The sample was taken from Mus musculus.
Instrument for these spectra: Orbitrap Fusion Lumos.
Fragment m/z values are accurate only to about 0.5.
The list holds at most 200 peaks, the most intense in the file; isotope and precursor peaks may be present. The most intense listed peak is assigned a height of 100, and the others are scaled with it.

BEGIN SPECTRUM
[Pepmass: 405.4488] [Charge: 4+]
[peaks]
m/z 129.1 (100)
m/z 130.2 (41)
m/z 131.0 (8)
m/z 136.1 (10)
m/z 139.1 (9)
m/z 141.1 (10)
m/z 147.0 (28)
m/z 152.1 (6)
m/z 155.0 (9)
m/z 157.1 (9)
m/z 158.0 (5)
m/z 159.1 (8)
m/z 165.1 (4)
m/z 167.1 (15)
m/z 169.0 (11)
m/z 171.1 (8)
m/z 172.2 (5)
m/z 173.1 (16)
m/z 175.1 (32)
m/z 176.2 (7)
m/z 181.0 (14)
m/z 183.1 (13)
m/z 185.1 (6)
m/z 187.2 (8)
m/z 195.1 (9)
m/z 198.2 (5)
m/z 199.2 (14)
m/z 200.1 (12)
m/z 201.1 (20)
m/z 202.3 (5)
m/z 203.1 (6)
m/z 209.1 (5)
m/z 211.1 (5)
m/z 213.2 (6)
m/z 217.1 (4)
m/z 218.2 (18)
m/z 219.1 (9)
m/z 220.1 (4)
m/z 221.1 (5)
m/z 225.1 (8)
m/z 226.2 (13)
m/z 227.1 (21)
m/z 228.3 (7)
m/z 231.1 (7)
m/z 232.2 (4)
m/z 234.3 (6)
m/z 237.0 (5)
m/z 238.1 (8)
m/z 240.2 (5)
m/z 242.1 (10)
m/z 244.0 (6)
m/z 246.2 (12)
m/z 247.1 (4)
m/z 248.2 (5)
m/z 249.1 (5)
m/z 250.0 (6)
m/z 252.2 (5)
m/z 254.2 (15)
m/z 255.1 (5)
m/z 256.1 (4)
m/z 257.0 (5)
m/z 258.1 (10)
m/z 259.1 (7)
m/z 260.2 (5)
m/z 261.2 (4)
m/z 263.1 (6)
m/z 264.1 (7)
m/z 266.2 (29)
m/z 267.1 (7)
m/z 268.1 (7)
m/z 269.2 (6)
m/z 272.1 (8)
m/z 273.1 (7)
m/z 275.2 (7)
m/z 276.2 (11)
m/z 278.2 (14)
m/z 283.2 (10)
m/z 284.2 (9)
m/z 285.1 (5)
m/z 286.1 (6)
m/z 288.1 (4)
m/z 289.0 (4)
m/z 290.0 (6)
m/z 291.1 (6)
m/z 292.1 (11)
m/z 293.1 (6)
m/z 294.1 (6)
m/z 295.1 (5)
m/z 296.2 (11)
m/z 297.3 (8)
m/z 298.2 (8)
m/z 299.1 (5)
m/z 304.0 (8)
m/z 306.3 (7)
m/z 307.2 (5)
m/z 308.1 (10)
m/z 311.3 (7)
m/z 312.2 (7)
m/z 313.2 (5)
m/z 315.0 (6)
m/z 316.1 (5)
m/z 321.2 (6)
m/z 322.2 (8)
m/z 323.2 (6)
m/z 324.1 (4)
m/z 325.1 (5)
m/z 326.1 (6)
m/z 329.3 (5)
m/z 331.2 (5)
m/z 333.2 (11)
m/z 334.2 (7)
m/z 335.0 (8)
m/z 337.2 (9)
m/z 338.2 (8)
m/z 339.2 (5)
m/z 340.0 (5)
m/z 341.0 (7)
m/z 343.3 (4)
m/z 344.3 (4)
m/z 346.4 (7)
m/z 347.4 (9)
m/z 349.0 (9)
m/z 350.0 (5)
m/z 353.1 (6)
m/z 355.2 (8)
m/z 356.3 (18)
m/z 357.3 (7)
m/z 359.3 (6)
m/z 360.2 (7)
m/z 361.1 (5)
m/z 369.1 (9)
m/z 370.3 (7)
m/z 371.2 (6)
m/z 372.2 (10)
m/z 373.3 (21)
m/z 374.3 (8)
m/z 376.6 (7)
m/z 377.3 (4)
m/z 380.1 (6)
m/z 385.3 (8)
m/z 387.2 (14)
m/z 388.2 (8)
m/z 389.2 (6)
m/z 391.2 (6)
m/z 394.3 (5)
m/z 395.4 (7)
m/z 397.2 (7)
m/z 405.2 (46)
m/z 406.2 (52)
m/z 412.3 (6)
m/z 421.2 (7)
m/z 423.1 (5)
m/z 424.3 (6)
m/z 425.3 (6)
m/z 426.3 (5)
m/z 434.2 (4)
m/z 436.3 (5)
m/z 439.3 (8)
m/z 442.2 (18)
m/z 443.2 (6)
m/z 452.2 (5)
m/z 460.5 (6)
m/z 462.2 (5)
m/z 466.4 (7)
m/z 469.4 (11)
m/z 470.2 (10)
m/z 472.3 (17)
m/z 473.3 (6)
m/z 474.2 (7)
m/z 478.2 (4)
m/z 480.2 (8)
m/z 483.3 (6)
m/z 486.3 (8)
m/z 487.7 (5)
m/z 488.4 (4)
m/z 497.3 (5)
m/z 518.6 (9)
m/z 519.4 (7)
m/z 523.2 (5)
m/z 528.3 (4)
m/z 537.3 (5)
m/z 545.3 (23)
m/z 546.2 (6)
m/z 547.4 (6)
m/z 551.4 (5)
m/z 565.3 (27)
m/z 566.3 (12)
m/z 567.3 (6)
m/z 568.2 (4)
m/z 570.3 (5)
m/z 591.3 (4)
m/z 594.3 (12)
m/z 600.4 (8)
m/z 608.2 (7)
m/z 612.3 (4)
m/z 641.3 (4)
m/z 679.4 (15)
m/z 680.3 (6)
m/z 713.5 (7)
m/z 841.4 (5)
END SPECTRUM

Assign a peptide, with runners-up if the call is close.
EDIKPPAEAKS(+79.97)PEK (almost certain, 99%)

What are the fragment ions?
mz,ion
129.1,y1-H2O
147.0,y1
565.3,b5-H2O
373.3,y3
442.2,y4-H3PO4
566.3,b5-H2O+i
276.2,y2
486.3,b4
443.2,y4-H3PO4+i

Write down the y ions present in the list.
y1, y2 and y3.